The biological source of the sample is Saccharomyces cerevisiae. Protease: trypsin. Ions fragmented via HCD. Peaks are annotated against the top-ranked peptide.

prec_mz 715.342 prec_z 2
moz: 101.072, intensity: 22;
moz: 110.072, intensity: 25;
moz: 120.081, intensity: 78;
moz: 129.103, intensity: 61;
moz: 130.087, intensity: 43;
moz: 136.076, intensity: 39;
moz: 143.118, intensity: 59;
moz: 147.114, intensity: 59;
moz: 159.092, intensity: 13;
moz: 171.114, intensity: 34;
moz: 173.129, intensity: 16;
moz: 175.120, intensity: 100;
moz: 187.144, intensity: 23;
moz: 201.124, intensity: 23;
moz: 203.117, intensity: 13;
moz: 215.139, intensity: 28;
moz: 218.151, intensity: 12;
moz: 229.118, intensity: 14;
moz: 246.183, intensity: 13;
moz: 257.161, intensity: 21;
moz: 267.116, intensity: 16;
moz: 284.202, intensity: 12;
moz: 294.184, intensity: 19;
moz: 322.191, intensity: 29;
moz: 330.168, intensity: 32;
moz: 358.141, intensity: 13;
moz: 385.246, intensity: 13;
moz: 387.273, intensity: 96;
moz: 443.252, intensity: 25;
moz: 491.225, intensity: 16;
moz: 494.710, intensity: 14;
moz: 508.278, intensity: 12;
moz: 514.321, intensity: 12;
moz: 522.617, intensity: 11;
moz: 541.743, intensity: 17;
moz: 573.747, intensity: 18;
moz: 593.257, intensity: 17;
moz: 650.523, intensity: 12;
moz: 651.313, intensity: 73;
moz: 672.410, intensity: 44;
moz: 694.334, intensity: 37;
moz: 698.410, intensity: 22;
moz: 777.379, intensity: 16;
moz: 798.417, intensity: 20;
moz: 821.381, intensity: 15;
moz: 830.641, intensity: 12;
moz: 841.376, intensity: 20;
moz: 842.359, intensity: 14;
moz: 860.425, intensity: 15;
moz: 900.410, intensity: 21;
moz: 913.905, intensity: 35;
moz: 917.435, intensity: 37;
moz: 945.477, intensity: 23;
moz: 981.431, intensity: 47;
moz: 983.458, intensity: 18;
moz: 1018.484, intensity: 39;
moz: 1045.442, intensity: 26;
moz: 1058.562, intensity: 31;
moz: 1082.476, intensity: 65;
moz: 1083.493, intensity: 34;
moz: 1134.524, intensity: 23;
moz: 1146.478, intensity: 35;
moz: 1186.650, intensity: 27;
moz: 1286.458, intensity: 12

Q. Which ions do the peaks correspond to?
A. 120.081 -> imm(F) | 143.118 -> a2+ | 159.092 -> imm(W) | 171.114 -> b2+ | 175.120 -> y1+ | 284.202 -> b3+ | 322.191 -> y2+ | 385.246 -> b4+ | 494.710 -> y7++ | 508.278 -> y3+ | 541.743 -> y9-CH4SO++ | 573.747 -> y9++ | 694.334 -> y5+ | 777.379 -> y6-CH4SO+ | 841.376 -> y6+ | 981.431 -> y8-CH4SO+ | 1045.442 -> y8+ | 1082.476 -> y9-CH4SO+ | 1146.478 -> y9+

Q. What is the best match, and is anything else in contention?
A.
* GLITGM(ox)M(ox)GEWFR: 0.90

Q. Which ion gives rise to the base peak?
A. m/z 175.120, ion y1+, the last residue (R), charge 1+.